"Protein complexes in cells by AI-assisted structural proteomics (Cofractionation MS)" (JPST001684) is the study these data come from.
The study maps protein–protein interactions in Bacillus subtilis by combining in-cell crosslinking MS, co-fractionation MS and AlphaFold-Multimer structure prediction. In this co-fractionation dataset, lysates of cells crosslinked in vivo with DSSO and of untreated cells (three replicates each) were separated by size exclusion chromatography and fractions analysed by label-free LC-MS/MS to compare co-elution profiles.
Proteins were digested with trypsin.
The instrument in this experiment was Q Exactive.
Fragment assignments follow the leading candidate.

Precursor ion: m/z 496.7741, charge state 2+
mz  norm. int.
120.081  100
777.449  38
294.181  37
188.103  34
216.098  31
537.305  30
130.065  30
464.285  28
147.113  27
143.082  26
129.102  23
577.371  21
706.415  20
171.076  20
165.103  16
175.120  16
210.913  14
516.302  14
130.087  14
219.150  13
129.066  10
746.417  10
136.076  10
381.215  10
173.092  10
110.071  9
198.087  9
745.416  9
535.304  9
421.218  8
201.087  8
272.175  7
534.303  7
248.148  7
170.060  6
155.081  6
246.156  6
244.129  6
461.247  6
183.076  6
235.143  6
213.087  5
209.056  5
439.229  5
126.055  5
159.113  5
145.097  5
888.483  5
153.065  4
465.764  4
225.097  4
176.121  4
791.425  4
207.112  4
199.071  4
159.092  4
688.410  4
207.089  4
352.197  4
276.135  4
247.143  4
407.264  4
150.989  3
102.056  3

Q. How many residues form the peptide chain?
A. 9 residues long.

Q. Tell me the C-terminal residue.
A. Lysine, symbol K.

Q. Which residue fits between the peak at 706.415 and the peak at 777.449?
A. Spacing 71.034 -> alanine (A), residue mass 71.037.

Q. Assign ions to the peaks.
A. 102.056 is imm. E | 120.081 is imm. F | 129.102 is y1-H2O | 130.087 is y1-NH3 | 145.097 is int(TA-CO) | 147.113 is y1 | 155.081 is int(TA-H2O) | 173.092 is int(TA) | 183.076 is int(AE-H2O) | 188.103 is a2 | 198.087 is b2-H2O | 199.071 is b2-NH3 | 201.087 is int(AE) | 216.098 is b2 | 294.181 is y2 | 407.264 is y3 | 464.285 is y4 | 577.371 is y5 | 688.410 is y6-H2O | 706.415 is y6 | 777.449 is y7

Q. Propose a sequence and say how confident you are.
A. NTAEIGLFK (99%)

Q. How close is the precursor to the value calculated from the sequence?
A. With a calculated m/z of 496.7742, the error comes to -0.2 ppm.

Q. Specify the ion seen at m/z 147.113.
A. The ion observed at m/z 147.113 is y1. It represents the last residue (K), charge 1+.

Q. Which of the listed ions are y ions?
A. y1, y2, y3, y4, y5, y6 and y7.